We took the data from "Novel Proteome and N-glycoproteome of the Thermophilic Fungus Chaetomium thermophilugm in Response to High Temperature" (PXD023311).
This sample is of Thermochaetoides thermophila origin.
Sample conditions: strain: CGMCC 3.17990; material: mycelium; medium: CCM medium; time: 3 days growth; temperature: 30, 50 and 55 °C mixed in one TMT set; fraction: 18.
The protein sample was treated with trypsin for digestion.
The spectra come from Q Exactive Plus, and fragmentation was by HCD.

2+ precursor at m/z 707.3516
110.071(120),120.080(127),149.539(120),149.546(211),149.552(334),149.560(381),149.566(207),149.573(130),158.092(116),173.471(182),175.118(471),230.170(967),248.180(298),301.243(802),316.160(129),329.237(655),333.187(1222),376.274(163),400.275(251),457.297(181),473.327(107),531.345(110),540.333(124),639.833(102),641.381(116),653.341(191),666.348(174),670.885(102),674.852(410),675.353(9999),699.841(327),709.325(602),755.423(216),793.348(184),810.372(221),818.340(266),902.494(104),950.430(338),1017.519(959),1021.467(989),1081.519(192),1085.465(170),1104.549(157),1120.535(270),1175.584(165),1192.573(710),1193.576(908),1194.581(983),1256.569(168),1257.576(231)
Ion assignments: imm. F at 120.080 | y1-NH3 at 158.092 | y1 at 175.118 | tag ion at 230.170 | a1 at 301.243 | y3-NH3 at 316.160 | b1 at 329.237 | y3 at 333.187 | b2 at 400.275 | b3 at 457.297 | b4-CH4SO at 540.333 | b5-CH4SO at 641.381 | precursor-CH4SO 2+ at 675.353 | y6 at 709.325 | b6-CH4SO at 755.423 | y7-NH3 at 793.348 | y7 at 810.372 | b7-CH4SO at 902.494 | y9-CH4SO at 950.430 | b8-CH4SO at 1017.519 | y10-CH4SO at 1021.467 | b8 at 1081.519 | y10 at 1085.465 | b9-CH4SO at 1104.549 | b10-CH4SO at 1175.584
Best match: [TMT6plex]-VAGM[Oxidation]TNFDSAR (99%)
Chemical formula: C56[13C]4H97N16[15N]O20S | Calculated mass: 1412.6921 Da | Bond coverage: 7 of 10 | Source protein: 26S proteasome regulatory subunit RPN1 (CTHT_0033320, G0S5K9)